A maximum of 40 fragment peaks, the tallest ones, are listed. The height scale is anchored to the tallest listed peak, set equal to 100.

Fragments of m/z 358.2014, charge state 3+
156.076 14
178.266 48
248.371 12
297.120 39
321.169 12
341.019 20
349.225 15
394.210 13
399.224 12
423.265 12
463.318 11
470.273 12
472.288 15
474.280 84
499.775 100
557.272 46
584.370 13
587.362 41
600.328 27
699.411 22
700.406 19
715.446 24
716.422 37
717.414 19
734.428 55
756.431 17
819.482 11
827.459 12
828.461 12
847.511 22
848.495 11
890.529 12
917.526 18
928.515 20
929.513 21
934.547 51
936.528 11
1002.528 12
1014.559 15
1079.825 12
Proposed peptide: QTARLFLSH
P(correct): 99%
Modified residues: none; Molecular formula: C48H77N15O13; Calculated mass: 1071.5825 Da; Explained intensity: 42%; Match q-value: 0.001; Protein match: Ral GTPase-activating protein subunit beta (RALGAPB, Q86X10); Precursor neutral mass: 1071.582 Da; Stretches of unproven order: none
Fragment ions:
m/z 474.28: c4
m/z 734.43: c6
m/z 934.55: c8
m/z 587.36: c5
m/z 600.33: z5
m/z 847.51: c7
m/z 929.51: z8 13C
m/z 928.52: z8
m/z 717.41: b6
m/z 917.53: b8
m/z 756.43: z6
m/z 156.08: y1
m/z 828.46: z7 13C
m/z 827.46: z7

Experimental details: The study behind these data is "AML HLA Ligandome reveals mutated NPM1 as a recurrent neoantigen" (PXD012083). The sample was prepared from Homo sapiens. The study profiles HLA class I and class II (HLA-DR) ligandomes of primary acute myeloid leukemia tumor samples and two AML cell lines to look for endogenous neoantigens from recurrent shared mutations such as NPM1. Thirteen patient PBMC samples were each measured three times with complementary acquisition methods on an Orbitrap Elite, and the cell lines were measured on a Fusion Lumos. No protease was used to prepare these peptides. Note that fragmentation was by EThcD.